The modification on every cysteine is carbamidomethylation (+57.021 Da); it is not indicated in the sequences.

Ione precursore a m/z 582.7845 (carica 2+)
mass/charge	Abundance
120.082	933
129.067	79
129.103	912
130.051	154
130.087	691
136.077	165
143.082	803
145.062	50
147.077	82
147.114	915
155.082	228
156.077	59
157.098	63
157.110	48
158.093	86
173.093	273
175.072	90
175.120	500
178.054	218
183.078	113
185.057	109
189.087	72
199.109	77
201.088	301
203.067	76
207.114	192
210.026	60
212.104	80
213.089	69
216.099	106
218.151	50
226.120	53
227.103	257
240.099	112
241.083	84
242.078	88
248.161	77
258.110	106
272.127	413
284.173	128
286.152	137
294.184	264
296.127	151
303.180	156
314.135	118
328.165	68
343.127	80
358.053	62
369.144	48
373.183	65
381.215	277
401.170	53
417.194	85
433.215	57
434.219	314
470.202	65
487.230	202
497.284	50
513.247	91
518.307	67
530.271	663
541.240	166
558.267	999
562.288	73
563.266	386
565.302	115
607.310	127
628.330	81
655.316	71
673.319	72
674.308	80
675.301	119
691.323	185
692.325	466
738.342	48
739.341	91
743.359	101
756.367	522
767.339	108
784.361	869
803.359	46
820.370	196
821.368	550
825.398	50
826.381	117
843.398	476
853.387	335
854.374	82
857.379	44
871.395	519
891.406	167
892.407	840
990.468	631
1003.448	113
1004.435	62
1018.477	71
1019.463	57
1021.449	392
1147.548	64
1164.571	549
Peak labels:
147.114  y1 +K
294.184  y2 +F
381.215  y3 +S
607.310  y5 +PE
373.183  b3 +RDT
487.230  b4 +N
558.267  b5 +A
655.316  b6 +P
328.165  b6++
784.361  b7 +E
871.395  b8 +S
1018.477  b9 +F
129.103  y1-H2O
130.087  y1-NH3
990.468  y9-H2O
470.202  b4-NH3
541.240  b5-NH3
767.339  b7-NH3
853.387  b8-H2O
854.374  b8-NH3
530.271  a5
756.367  a7
843.398  a8
1164.571  precursor
296.127  internal-PES-H2O
314.135  internal-PES
120.082  imm F
Best candidate: RDTNAPESFK
Assignment confidence: 0.99
Modifications: none
Molecular formula: C49H77N15O18
Error: -2.3 ppm
Backbone bonds with an ion: 7 of 9
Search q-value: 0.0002
Protein: Thyroid receptor-interacting protein 11 (TRIP11, Q15643)
Order taken from the database: R1-T3

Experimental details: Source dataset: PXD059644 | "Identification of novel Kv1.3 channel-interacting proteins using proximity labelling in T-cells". This one is from Homo sapiens. Recorded for this sample: strain: Jurkat clone E6-1; material: cells; medium: RPMI-1640 with 10% FBS. Peptides were produced with trypsin as the protease. The instrument used was Q Exactive. Fragment m/z values are singly charged equivalents where a charge could be assigned, and as recorded otherwise.